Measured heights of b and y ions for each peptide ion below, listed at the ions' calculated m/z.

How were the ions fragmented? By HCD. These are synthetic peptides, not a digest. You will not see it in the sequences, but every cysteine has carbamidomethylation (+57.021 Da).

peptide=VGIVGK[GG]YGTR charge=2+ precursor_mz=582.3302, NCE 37
157.097 / 7% = b(2);
175.119 / 10% = y(1);
270.181 / 18% = b(3);
276.167 / 2% = y(2);
333.188 / 10% = y(3);
369.698 / 3% = y(5)^2;
398.209 / 2% = y(6)^2;
447.743 / 5% = y(7)^2;
496.251 / 19% = y(4);
738.389 / 14% = y(5);
795.411 / 100% = y(6);
894.479 / 65% = y(7);
1007.563 / 5% = y(8);
1064.585 / 19% = y(9)

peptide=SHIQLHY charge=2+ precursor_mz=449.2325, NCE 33
182.081 / 14% = y(1);
225.098 / 100% = b(2);
319.140 / 55% = y(2);
338.182 / 25% = b(3);
358.696 / 4% = b(6)^2;
405.716 / 17% = y(6)^2;
432.224 / 14% = y(3);
466.241 / 34% = b(4);
560.283 / 7% = y(4);
579.325 / 20% = b(5);
673.367 / 26% = y(5)

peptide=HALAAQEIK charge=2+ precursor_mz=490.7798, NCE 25
147.113 / 22% = y(1);
209.103 / 100% = b(2);
260.197 / 37% = y(2);
296.664 / 5% = b(6)^2;
322.187 / 14% = b(3);
361.185 / 9% = b(7)^2;
389.239 / 2% = y(3);
393.224 / 7% = b(4);
464.262 / 5% = b(5);
517.298 / 2% = y(4);
588.335 / 5% = y(5);
592.320 / 5% = b(6);
659.372 / 14% = y(6);
721.363 / 23% = b(7);
772.456 / 41% = y(7);
834.447 / 8% = b(8);
843.493 / 24% = y(8)